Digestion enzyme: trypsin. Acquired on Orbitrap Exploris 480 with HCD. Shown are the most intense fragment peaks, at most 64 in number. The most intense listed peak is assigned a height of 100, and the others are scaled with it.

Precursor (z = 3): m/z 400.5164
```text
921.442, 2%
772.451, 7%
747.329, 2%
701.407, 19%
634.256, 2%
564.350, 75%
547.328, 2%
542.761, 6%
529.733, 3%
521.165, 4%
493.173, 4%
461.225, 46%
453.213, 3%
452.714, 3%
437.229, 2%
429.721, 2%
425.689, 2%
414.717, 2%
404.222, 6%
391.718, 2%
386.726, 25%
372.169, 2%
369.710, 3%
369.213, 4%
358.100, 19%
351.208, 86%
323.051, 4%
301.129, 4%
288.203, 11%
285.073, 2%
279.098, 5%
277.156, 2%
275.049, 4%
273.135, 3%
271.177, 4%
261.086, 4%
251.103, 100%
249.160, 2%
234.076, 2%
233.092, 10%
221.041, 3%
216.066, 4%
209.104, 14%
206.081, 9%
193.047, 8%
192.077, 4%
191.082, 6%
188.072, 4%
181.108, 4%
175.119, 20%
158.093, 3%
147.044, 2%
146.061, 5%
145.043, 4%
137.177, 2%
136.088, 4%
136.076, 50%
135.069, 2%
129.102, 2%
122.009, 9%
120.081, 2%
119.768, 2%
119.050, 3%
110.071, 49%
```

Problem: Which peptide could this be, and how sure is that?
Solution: {"DYC(mmts)AHYLIR": "99%"}

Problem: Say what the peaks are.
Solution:
175.119  y1 +R
288.203  y2 +I
564.350  y4 +YL
701.407  y5 +H
351.208  y5++
772.451  y6 +A
386.726  y6++
921.442  y7 +C(mmts)
461.225  y7++
542.761  y8++ +Y
279.098  b2 +DY
158.093  y1-NH3
271.177  y2-NH3
547.328  y4-NH3
452.714  y7-NH3++
261.086  b2-H2O
251.103  a2
181.108  internal AH-CO
193.047  internal C(mmts)A-CO
209.104  internal AH
221.041  internal C(mmts)A
249.160  internal YL-CO
273.135  internal HY-CO
277.156  internal YL
301.129  internal HY
358.100  internal C(mmts)AH
372.169  internal AHY
521.165  internal YC(mmts)AH
110.071  imm(H)
136.076  imm(Y)
453.213  y7-NH3++ M+1

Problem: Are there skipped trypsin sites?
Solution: The peptide contains none.

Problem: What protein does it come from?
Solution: NADH dehydrogenase [ubiquinone] 1 beta subcomplex subunit 7 (Ndufb7, D3ZLT1), residues 57 to 65.